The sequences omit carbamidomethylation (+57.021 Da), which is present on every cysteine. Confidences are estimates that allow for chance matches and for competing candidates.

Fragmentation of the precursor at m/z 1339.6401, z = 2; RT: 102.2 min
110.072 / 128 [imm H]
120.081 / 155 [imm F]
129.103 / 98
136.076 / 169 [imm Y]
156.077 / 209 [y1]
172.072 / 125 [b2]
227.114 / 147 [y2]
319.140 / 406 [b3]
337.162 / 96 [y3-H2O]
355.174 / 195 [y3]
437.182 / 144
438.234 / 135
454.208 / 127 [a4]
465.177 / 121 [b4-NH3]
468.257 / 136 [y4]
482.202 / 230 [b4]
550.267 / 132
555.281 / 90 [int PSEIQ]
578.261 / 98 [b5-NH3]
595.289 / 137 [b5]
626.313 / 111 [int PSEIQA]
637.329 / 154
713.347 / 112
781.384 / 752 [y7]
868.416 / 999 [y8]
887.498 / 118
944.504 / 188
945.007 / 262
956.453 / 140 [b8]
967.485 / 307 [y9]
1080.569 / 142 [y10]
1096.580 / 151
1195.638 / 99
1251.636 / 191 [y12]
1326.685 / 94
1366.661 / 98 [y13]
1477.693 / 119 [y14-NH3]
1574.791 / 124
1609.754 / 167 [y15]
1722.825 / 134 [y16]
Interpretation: GNFYIFDVLDQDGNIVSPSEIQAH
Reliability: 99%
Modified residues: none; Molecular formula: C120H176N30O40; Bond coverage: 16 of 23; From protein: Carnitine O-palmitoyltransferase 2, mitochondrial (CPT2, P23786); Protein positions: 249-272; Taxon: Homo sapiens; Precursor neutral mass: 2677.266 Da; Residues whose order the peaks leave open: G1-N2, F6-V8, D10-Q11, G13-N14, P18-E20

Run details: The sample was sourced from Homo sapiens. Experimental condition: material: kidney tissue; method: LC-MS/MS, Q Exactive HF. The fragmentation method was HCD.